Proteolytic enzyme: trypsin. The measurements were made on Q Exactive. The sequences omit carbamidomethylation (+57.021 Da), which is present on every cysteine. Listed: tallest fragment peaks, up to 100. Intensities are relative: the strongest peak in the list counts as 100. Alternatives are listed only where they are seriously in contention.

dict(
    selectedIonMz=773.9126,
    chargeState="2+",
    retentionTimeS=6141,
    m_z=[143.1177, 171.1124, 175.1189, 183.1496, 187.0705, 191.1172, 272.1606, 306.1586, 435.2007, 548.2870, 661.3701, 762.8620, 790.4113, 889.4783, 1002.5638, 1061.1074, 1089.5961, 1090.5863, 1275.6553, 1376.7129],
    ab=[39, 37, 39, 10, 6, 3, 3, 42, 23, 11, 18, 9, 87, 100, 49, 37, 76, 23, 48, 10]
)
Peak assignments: {"y1": 175.1189, "y2": 306.1586, "y3": 435.2007, "y4": 548.2870, "y5": 661.3701, "y6": 790.4113, "y7": 889.4783, "y8": 1002.5638, "y9": 1089.5961, "y11": 1275.6553, "y12": 1376.7129, "b2": 171.1124, "b3": 272.1606, "a2": 143.1177, "int(GE)": 187.0705}
Match: GLTGESLVELLEMR
Posterior probability: 0.99
Modifications: none
Molecular formula: C66H115N17O23S
Monoisotopic mass: 1545.8072 Da
Precursor error: +2.2 ppm
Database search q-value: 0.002
Measured neutral mass: 1545.811 Da
Residues the ladder does not order: G1-L2, G4-E5